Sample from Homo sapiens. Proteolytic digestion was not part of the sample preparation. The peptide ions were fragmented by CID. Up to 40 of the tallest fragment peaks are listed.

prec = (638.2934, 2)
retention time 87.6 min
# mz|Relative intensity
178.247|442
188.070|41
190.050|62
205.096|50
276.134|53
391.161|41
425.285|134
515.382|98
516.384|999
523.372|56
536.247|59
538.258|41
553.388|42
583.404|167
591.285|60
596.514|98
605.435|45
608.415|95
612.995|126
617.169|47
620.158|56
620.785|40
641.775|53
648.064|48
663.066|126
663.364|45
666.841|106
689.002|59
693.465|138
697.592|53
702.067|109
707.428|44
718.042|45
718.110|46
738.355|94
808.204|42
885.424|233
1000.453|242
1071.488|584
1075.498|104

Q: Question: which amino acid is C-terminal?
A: Tryptophan (W).

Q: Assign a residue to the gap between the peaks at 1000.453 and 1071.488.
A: Difference 71.035, in line with alanine (A) (residue mass 71.037).

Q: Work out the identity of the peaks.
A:
205.096,y1
276.134,y2
391.161,y3
536.247,b9²⁺
538.258,y8²⁺
591.285,b5
738.355,b6
885.424,b7
1000.453,b8
1071.488,b9
1075.498,y8

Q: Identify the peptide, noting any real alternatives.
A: AEFSRFFDAW
Reliability: 99%

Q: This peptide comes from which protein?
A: Uncharacterized protein ZSWIM9 (ZSWIM9, Q86XI8), residues 28 to 37.